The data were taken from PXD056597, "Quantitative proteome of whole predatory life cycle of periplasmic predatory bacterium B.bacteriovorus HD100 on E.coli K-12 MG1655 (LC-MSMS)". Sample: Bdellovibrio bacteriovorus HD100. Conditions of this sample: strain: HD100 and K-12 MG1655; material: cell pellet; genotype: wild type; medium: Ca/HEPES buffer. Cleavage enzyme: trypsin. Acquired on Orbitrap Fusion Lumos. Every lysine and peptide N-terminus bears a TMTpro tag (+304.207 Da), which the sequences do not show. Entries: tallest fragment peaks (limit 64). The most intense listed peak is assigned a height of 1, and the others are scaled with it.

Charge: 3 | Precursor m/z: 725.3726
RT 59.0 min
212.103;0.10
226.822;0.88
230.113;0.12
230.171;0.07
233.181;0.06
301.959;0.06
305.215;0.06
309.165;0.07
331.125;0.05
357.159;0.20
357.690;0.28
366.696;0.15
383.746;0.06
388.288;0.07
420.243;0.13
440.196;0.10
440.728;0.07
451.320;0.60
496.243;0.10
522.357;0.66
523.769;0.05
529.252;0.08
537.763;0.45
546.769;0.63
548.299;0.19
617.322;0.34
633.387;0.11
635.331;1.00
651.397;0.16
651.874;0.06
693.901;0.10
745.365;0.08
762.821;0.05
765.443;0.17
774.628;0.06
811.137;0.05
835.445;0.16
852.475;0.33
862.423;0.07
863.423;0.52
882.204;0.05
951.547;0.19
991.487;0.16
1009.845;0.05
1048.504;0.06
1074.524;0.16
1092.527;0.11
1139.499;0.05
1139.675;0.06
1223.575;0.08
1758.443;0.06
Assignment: DQSPMQTMVSNEAK [almost certain]
Modified residues: only the fixed ones; Chemical formula: C78[13C]14H154N20[15N]4O31S2; Calculated monoisotopic mass: 2173.1004 Da; Mass error: -2.1 ppm; Protein's organism: Bdellovibrio bacteriovorus; Neutral mass: 2173.096 Da
Ion assignments:
635.331 b3
522.357 y2
451.320 y1
863.423 b5
617.322 b3-H2O
852.475 y5
357.159 internal PMQ
951.547 y6
548.299 b2
765.443 y4
651.397 y3
835.445 y5-NH3
991.487 b6
1074.524 b7-H2O
420.243 b1
230.113 internal QT
1092.527 b7
633.387 y3-H2O
212.103 internal QT-H2O
1223.575 b8
305.215 cleaved tag
331.125 internal SNE